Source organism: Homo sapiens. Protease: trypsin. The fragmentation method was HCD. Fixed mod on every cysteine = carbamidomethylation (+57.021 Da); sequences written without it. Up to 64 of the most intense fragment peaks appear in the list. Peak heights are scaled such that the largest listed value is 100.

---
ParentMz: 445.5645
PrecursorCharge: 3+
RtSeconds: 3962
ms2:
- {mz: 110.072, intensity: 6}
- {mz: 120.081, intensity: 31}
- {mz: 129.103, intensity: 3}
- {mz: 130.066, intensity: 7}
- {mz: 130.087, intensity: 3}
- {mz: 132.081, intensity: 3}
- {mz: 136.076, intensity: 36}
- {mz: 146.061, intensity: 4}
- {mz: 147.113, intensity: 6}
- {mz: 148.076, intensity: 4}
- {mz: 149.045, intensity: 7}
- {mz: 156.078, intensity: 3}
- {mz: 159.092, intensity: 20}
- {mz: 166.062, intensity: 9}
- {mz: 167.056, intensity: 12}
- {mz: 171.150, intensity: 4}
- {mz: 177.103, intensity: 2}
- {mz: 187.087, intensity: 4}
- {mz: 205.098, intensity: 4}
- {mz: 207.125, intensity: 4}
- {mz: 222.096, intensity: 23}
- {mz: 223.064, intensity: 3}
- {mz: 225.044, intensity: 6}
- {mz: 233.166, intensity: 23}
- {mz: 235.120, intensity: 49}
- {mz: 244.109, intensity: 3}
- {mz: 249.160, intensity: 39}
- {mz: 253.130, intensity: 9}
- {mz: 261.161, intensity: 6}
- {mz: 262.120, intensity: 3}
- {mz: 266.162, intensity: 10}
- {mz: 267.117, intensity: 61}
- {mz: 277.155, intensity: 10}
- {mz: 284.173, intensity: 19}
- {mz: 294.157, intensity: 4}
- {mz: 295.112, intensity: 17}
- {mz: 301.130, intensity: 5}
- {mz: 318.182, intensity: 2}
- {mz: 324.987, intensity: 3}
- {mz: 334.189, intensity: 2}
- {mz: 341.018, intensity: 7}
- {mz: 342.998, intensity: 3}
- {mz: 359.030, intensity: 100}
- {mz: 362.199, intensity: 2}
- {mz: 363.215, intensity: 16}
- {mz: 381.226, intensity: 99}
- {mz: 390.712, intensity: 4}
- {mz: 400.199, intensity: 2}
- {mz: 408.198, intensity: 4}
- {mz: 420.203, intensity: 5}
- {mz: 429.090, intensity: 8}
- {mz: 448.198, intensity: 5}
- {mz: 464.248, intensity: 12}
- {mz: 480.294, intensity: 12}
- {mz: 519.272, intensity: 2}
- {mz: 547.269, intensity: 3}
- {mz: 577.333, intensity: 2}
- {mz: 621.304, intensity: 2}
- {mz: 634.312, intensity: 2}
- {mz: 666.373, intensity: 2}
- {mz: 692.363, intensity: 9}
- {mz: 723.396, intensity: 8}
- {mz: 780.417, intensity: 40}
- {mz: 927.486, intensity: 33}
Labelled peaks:
| m/z | ion |
|---|---|
| 110.07 | Imm-H |
| 120.08 | Imm-F |
| 129.10 | y1-H2O |
| 130.09 | y1-NH3 |
| 136.08 | Imm-Y |
| 147.11 | y1 |
| 159.09 | Imm-W |
| 177.10 | FG-CO internal |
| 205.10 | FG internal |
| 207.13 | PH-CO internal |
| 233.17 | IF-CO internal |
| 235.12 | PH internal |
| 244.11 | GW internal |
| 249.16 | YI-CO internal |
| 261.16 | IF internal |
| 262.12 | FGG internal |
| 266.16 | y2-H2O |
| 267.12 | a2 |
| 277.16 | YI internal |
| 284.17 | y2 |
| 295.11 | b2 |
| 301.13 | GGW internal |
| 318.18 | IFG internal |
| 334.19 | VPH internal |
| 362.20 | y6 2+ |
| 363.22 | y3-H2O |
| 381.23 | y3 |
| 390.71 | y7 2+ |
| 400.20 | GGWV internal |
| 408.20 | b3 |
| 448.20 | FGGW internal |
| 464.25 | y8 2+ |
| 480.29 | y4 |
| 666.37 | y5 |
| 723.40 | y6 |
| 780.42 | y7 |
| 927.49 | y8 |
First choice: MYIFGGWVPHK (very high)
Calculated mass: 1333.6641 Da
Error: +5.6 ppm
Bond coverage: 9 of 10
Taxon: Homo sapiens
Residues whose order the peaks leave open: M1-Y2